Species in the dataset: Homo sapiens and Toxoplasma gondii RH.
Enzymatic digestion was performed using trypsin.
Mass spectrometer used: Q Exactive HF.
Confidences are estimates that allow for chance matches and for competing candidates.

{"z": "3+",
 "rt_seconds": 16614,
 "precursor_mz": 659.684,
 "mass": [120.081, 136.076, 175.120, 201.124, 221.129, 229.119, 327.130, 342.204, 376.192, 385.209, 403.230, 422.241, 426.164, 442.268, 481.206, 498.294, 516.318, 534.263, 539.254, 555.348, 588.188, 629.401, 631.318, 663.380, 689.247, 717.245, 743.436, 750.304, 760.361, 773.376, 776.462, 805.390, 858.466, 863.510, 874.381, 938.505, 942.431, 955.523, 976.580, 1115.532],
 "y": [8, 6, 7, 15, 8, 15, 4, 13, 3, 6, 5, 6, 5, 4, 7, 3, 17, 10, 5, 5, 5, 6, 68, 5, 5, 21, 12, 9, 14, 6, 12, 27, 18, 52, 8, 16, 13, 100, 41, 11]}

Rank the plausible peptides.
LDGVLYFDVPDNILVER 99%

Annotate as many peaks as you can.
imm. F (120.08); imm. Y (136.08); y1 (175.12); a2 (201.12); b2 (229.12); int PDN (327.13); b4 (385.21); y3 (403.23); int YFD (426.16); b5 (498.29); y4 (516.32); int LYFD (539.25); y5 (629.40); y6 (743.44); y7 (858.47); y8-NH3 (938.51); y8 (955.52)
Another precursor seems to contribute: DLLLSLQLFQK (2+), giving b3 (342.20); y3 (422.24); y5 (663.38); y8 (976.58)